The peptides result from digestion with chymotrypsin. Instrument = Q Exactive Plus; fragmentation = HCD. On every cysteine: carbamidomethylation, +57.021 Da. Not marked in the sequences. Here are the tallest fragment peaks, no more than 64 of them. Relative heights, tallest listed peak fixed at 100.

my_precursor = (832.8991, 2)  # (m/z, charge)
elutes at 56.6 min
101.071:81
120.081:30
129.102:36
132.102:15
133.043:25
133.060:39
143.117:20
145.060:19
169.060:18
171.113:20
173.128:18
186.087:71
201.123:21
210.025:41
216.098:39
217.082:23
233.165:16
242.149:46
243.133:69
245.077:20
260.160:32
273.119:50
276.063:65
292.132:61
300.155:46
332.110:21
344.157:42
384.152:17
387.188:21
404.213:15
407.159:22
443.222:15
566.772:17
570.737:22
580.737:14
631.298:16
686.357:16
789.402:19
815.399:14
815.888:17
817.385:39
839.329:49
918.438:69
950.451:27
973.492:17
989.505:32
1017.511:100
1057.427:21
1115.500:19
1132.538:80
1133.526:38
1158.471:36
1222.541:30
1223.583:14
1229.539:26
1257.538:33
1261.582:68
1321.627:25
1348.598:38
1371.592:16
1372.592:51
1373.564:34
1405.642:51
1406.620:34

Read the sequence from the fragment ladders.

The uncharged mass of the precursor at m/z 832.8991 (2+) is 1663.784 Da.

From the C-terminus, the y series, with water plus one proton (19.018) as its origin:
y1 132.102: +113.084 = L/I
y2 260.160: +128.058 = Q
y4 404.213: +144.053 = possibly G + S
y 1321.627: +917.414 = a gap that this step does not resolve
From the final y ion to the full peptide (MH+): 343.16 = a gap that this step does not resolve

The b ions, taken from the N-terminus, build up from a proton (1.007):
b2 216.098: +215.091 = possibly N + T, or Q + S
b3 344.157: +128.059 = Q
b4 443.222: +99.065 = V
b6 686.357: +243.135 = possibly D + K, or R + S
b8 918.438: +232.081 = possibly M + T
b9 1017.511: +99.073 = V
b10 1132.538: +115.027 = D
b11 1261.582: +129.044 = E
b12 1348.598: +87.016 = S
Beyond the last b ion, up to the whole peptide (MH+, less water): 298.18 = a gap that this step does not resolve

Between the cleavages of b 1348.598 and y 260.160, by the precursor mass: 57.04 = G

Result: [215.091]QV[243.135][232.081]VDESGQL, incomplete where a mass is shown. Each L may be isoleucine.

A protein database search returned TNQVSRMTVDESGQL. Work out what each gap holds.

Gap 215.091 -> TN (215.091)
Gap 243.135 -> SR (243.133)
Gap 232.081 -> MT (232.088)
The peptide's calculated mass is 1663.784 Da.

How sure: 99%
Fragment ions: y1 (132.102) | y2 (260.160) | y4 (404.213) | y12 (1321.627) | b2 (216.098) | b3 (344.157) | b4 (443.222) | b6 (686.357) | b8 (918.438) | b9 (1017.511) | b10 (1132.538) | b10++ (566.772) | b11 (1261.582) | b11++ (631.298) | b12 (1348.598) | b13 (1405.642) | y2-H2O (242.149) | y2-NH3 (243.133) | y3-NH3 (300.155) | y4-NH3 (387.188) | b10-NH3 (1115.500) | internal SGQ (273.119) | internal DES (332.110) | Q immonium (101.071)